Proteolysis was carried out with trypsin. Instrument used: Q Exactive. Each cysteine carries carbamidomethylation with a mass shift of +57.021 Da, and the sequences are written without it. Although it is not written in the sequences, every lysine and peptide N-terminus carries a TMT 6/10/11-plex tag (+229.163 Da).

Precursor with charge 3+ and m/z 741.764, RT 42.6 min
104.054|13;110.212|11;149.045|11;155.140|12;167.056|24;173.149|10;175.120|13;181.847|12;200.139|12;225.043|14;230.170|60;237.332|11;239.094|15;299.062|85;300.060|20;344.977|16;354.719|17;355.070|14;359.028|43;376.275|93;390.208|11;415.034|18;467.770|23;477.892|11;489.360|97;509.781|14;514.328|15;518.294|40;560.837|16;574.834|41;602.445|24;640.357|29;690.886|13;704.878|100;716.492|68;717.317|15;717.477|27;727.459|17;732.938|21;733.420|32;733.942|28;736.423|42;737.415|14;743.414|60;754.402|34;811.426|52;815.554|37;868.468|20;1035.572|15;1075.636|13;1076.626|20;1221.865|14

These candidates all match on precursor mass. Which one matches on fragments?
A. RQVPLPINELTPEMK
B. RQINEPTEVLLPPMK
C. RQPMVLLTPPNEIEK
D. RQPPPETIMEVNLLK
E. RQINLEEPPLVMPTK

D
Tally of matched b and y ions: 3 for A, 2 for B, 2 for C, 16 for D and 2 for E.

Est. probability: 99%
Matched peaks: 104.05 is imm. M | 230.17 is cleaved tag | 354.72 is b4(2+) | 376.28 is y1 | 467.77 is b6(2+) | 489.36 is y2 | 509.78 is b7-NH3(2+) | 514.33 is b2 | 518.29 is b7(2+) | 574.83 is b8(2+) | 602.45 is y3 | 640.36 is b9(2+) | 704.88 is b10(2+) | 716.49 is y4 | 754.40 is b11(2+) | 811.43 is b12(2+) | 815.55 is y5 | 1035.57 is b7 | 1075.64 is y7